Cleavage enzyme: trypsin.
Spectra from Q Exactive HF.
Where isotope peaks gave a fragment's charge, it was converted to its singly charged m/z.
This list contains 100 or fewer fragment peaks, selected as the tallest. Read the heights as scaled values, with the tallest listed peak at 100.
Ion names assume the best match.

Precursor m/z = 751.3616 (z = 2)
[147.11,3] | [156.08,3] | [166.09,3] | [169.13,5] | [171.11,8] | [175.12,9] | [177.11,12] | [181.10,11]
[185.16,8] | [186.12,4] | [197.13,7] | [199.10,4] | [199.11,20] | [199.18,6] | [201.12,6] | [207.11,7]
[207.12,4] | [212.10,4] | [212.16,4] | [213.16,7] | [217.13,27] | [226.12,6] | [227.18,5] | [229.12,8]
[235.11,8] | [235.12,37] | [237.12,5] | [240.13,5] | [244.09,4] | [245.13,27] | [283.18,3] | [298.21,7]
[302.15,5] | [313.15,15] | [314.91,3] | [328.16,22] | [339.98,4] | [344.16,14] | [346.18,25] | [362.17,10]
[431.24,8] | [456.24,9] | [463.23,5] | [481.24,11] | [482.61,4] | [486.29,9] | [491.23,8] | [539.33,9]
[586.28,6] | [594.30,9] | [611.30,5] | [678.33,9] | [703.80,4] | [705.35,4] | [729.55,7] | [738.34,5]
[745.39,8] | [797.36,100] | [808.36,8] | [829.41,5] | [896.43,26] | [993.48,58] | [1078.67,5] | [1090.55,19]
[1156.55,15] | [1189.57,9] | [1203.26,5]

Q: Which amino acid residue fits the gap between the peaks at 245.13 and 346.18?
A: A gap of 101.05 fits threonine (T), residue mass 101.05.

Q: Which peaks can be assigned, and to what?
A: [(166.09, "y1"), (169.13, "int PV-CO"), (171.11, "int PT-CO"), (181.10, "int PT-H2O"), (197.13, "int PV"), (199.11, "int PT"), (207.11, "int SF-CO"), (207.12, "int PH-CO"), (217.13, "a2"), (235.11, "int SF"), (235.12, "int PH"), (245.13, "b2"), (313.15, "y2"), (328.16, "b3-H2O"), (344.16, "int PTY-H2O"), (346.18, "b3"), (362.17, "int PTY"), (431.24, "int PVPH"), (491.23, "b4-H2O"), (586.28, "b10-H2O 2+"), (594.30, "int PVPHY"), (705.35, "b6"), (797.36, "y6"), (896.43, "y7"), (993.48, "y8"), (1156.55, "y9"), (1189.57, "b10")]

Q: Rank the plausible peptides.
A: FPTYPVPHYSFF (99%)

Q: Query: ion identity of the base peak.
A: m/z 797.36 represents y6, namely the last 6 residues (PHYSFF), charge 1+.

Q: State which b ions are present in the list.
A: b2, b3, b6 and b10.

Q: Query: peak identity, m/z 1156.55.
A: The signal at m/z 1156.55 is annotated y9: the last 9 residues (YPVPHYSFF), charge 1+.

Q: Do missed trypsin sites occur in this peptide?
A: No missed sites.